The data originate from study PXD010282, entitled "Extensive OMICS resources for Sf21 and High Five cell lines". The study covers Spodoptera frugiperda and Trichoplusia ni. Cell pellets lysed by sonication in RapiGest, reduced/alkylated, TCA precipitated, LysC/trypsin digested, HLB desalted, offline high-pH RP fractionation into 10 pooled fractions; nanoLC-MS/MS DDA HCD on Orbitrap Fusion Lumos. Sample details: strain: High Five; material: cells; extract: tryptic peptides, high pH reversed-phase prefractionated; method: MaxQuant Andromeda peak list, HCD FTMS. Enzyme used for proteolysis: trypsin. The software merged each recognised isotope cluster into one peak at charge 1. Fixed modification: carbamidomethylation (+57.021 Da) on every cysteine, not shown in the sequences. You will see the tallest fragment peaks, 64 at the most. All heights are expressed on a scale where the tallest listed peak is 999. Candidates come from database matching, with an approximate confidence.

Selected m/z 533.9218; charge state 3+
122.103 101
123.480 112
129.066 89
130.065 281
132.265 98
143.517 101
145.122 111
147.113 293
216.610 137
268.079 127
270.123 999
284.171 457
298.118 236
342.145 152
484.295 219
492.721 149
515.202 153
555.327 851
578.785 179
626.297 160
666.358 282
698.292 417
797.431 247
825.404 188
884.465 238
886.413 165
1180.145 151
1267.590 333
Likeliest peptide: QWEGTNSNQASLHK - 99%
Elemental formula: C67H102N22O24 | Error: -0.1 ppm | Share of listed intensity explained: 53% | Bond coverage: 7 of 13 | Protein's organism: Trichoplusia ni | Neutral mass: 1598.744 Da
Annotation: y1 = 147.113, y2 = 284.171, b2-NH3 = 298.118, y4 = 484.295, y5 = 555.327, y11++ = 578.785, y6-NH3 = 666.358, b6-H2O = 698.292, y7 = 797.431, y8 = 884.465, y12-H2O = 1267.590